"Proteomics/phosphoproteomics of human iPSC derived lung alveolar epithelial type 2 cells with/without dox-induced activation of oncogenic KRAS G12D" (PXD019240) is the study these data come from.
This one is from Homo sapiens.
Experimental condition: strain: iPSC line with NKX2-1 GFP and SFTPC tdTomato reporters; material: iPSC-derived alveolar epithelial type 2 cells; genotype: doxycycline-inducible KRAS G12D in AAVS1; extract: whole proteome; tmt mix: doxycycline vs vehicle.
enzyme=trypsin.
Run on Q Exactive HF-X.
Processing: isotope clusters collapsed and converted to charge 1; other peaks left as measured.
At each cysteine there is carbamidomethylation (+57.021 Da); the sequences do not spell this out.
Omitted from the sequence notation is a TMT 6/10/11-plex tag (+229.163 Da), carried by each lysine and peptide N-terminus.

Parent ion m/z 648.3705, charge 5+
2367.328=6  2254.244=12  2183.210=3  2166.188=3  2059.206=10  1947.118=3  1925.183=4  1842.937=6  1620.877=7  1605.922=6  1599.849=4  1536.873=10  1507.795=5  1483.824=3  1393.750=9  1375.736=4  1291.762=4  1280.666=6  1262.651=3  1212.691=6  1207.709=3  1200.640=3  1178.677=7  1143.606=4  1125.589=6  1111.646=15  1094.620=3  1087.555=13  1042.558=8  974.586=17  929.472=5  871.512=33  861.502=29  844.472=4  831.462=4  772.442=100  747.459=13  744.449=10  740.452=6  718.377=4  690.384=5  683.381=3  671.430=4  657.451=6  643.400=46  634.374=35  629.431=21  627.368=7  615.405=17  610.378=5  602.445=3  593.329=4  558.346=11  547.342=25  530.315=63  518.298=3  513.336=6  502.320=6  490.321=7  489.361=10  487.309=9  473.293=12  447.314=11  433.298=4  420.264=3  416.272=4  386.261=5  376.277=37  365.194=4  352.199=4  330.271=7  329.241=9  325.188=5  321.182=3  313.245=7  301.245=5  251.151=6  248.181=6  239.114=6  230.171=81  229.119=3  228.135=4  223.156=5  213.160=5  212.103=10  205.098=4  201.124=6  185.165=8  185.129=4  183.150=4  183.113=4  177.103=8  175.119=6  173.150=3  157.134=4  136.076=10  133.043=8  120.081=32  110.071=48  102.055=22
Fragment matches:
ion	m/z
imm E	102.055
imm H	110.071
imm C(cam)	133.043
internal LA-CO	157.134
internal LS-H2O	183.113
internal LA	185.129
internal VL-CO	185.165
internal LS	201.124
internal PN	212.103
internal VL	213.160
internal HL-CO	223.156
internal NL	228.135
internal EV	229.119
whole tag	230.171
internal TH	239.114
internal HL	251.151
a1	301.245
internal PNL	325.188
b1	329.241
internal LTH	352.199
internal HLN	365.194
y1	376.277
b2	416.272
b3	473.293
internal EK	487.309
y2	490.321
a4	502.320
internal KC	518.298
b4	530.315
y3	547.342
internal AEK	558.346
a5	615.405
y4	634.374
b5	643.400
internal LAEK	671.430
internal AEKC	718.377
a6	744.449
y5	747.459
b6	772.442
y6-NH3	844.472
y6	861.502
b7	871.512
y7	974.586
y8-NH3	1094.620
y8	1111.646
y9	1212.691
y12	1536.873
y15-NH3	2166.188
y15	2183.210
y16	2254.244
y17	2367.328
Proposed peptides:
  VSGGLEVLAEKCPNLTHLNLSGNK (prob. 99%)
Modifications: only the fixed ones
Theoretical neutral mass: 3236.8160 Da
Error: +0.0 ppm
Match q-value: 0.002
Measured neutral mass: 3236.816 Da